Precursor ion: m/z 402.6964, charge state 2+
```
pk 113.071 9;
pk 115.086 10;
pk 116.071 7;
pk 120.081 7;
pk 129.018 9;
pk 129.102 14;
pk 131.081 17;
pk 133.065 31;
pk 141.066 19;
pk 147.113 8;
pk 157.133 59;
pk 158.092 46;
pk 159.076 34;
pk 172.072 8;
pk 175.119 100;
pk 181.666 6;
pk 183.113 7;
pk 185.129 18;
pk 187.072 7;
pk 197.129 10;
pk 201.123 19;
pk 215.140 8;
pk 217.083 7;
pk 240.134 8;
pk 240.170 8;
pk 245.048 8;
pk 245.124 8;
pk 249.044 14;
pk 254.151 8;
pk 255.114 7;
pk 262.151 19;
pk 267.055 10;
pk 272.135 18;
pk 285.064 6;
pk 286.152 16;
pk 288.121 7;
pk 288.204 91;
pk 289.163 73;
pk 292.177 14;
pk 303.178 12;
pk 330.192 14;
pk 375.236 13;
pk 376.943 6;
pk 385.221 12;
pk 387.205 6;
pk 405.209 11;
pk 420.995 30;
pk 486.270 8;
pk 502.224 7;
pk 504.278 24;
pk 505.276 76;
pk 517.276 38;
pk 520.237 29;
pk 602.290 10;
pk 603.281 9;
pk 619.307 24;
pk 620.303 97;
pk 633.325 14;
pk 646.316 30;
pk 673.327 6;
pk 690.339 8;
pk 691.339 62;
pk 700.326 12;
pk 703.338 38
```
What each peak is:
175.119: y1+
289.163: y2+
517.276: y4+
646.316: y5+
703.338: y6+
159.076: b2+
288.121: b3+
158.092: y1-NH3+
272.135: y2-NH3+
141.066: b2-H2O+
131.081: a2+
Top hit: TGELDNR 98%
Calculated mass: 803.3773 Da
Error: +1.1 ppm
Matched intensity: 31%
Backbone bonds with an ion: 5 of 6
Precursor neutral mass: 803.378 Da

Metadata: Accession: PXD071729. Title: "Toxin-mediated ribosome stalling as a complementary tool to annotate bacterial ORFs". The sample comes from Mycobacterium tuberculosis H37Rv. The protease used was trypsin. The instrument used was Orbitrap Eclipse.